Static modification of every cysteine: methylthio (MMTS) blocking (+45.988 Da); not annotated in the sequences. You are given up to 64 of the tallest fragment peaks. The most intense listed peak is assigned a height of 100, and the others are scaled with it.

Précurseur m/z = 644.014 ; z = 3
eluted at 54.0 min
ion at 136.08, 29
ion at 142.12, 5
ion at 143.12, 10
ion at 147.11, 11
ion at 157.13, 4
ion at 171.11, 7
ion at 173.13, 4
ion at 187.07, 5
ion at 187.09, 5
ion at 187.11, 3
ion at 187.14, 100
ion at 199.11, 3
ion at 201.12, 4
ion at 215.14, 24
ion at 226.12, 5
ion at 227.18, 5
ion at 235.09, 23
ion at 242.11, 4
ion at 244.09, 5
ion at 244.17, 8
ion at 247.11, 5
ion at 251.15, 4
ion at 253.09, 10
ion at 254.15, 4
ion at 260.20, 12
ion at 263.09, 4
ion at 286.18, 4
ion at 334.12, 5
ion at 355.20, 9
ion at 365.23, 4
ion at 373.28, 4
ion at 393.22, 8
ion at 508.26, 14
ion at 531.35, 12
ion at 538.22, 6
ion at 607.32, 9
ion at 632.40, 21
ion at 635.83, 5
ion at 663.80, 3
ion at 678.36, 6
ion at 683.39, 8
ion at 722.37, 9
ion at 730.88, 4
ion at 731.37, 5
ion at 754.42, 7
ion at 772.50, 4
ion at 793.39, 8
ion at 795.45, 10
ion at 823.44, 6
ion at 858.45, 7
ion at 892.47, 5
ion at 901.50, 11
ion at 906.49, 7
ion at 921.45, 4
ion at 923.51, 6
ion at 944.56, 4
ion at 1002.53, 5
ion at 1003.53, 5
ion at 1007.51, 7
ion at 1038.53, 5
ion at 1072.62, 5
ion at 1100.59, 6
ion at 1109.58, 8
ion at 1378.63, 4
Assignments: 147.11 is y1 +K | 260.20 is y2 +I | 373.28 is y3 +I | 187.14 is y3(2+) | 531.35 is y5 +GT | 632.40 is y6 +T | 795.45 is y7 +Y | 923.51 is y8 +Q | 1038.53 is y9 +D | 1109.58 is y10 +A | 730.88 is y13(2+) +HDV | 858.45 is y16(2+) +AAL | 215.14 is b2 +TL | 286.18 is b3 +A | 722.37 is b7 | 892.47 is b9 +VA | 1007.51 is b10 +D | 906.49 is y8-17 | 143.12 is internal-VA-28 | 171.11 is internal-VA | 187.07 is internal-AD | 227.18 is internal-II | 244.09 is internal-DQ | 251.15 is internal-LH | 253.09 is internal-HD | 393.22 is internal-AALH | 136.08 is immonium Y
Peptide candidates:
- TLAALHDVADQYTGTIIK 0.99
Mods: none; Elemental formula: C86H140N22O28; Theoretical neutral mass: 1929.0207 Da; Cleavages seen: 13 of 17; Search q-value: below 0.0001; Order not shown by the fragments: T1-L2, A4-L5, H6-D7, G14-T15

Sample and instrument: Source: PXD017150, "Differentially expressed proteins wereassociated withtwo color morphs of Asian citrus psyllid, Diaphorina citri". The biological material was derived from Diaphorina citri. Proteins were subjected to digestion with trypsin. Which instrument? Q Exactive.